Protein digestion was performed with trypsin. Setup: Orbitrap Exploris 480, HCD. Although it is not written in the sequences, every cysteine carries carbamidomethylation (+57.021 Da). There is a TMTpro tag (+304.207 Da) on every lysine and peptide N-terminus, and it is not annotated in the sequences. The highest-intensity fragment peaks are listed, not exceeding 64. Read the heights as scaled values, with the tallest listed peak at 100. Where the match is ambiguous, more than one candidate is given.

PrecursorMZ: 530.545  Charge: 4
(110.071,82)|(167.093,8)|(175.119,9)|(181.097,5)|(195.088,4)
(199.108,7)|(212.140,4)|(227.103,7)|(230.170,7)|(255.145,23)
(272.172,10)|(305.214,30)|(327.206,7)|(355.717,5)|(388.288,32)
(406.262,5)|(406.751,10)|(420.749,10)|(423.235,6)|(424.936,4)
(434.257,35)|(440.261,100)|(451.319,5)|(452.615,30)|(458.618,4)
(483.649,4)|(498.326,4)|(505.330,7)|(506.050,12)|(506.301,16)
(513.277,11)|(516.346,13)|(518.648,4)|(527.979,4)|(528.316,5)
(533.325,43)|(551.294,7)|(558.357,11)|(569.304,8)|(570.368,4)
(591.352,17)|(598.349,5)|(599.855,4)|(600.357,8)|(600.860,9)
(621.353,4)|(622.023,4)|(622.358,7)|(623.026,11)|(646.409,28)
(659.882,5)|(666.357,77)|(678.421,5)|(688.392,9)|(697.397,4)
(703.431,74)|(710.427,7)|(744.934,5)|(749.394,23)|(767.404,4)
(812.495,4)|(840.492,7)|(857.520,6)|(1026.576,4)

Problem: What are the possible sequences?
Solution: EVLGHKT[Phospho]PEPAPR
Chance of being right: 99%

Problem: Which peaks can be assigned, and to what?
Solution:
440.261,y4
110.071,immonium H
666.357,y6
703.431,b4
533.325,b2
434.257,b1
305.214,intact tag
646.409,b3
749.394,y7-H3PO4
255.145,y2-NH3
591.352,y8-H3PO4++
506.301,parent-H3PO4++++ M+1
506.050,parent-H3PO4++++
420.749,b5++
272.172,y2
175.119,y1
688.392,y10-H3PO4++
167.093,GH-CO internal
569.304,y5
840.492,b5
551.294,y5-H2O
227.103,PE internal
199.108,PE-CO internal
505.330,a2
423.235,y4-NH3
659.882,y9-H3PO4++
744.934,y11-H3PO4++
406.262,a1
678.421,b7-H3PO4++
195.088,GH internal
812.495,a5
424.936,b6+++
570.368,HK internal